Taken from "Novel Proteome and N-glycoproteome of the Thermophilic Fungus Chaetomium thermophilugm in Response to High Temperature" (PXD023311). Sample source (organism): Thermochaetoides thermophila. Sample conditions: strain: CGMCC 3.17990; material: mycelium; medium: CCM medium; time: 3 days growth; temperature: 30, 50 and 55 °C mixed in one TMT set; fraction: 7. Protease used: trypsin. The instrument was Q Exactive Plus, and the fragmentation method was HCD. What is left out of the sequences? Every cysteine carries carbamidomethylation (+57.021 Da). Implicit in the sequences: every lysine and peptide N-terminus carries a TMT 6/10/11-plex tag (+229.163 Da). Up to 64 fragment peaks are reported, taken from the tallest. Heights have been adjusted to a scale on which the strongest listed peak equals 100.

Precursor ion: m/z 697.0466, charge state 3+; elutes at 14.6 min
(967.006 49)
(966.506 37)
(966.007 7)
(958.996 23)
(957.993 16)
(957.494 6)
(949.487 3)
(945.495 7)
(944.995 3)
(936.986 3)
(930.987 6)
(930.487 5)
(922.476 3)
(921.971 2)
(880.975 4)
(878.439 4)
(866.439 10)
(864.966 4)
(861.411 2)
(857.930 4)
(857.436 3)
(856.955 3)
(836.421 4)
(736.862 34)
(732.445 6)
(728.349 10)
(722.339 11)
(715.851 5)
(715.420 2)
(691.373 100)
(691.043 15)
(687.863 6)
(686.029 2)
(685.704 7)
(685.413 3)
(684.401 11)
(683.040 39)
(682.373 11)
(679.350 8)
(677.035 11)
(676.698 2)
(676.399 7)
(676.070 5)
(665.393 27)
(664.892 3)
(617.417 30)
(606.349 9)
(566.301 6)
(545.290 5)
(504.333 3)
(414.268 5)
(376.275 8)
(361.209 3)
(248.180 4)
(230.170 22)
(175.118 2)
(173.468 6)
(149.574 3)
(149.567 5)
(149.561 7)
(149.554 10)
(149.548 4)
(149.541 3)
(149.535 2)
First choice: MTMERPRPEDLQK
Estimated confidence: confident
PTMs: only the fixed ones
Chemical formula: C83[13C]8H155N23[15N]2O26S2
Calculated monoisotopic mass: 2088.1226 Da
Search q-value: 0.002
Protein: Prohibitin-like protein (CTHT_0006590, G0RYG3)
Residues: 31-43
Protein's organism: Chaetomium thermophilum
Precursor neutral mass: 2088.118 Da
Cleavage: one end was not made by the enzyme
Order not shown by the fragments: T2-E4, P6-R7, P8-E9
What each peak is:
y1+	376.275
y2+	504.333
y3+	617.417
y4+	732.445
y8++	606.349
y9++	684.401
y12++	864.966
b1+	361.209
b4+	722.339
b5+	878.439
b7++	566.301
b9++	679.350
b10++	736.862
b12++	857.436
y4-NH3+	715.420
b5-NH3+	861.411
b10-NH3++	728.349
parent-H2O+++	691.043
parent-NH3+++	691.373
tag ion	230.170
b12++ iso1	857.930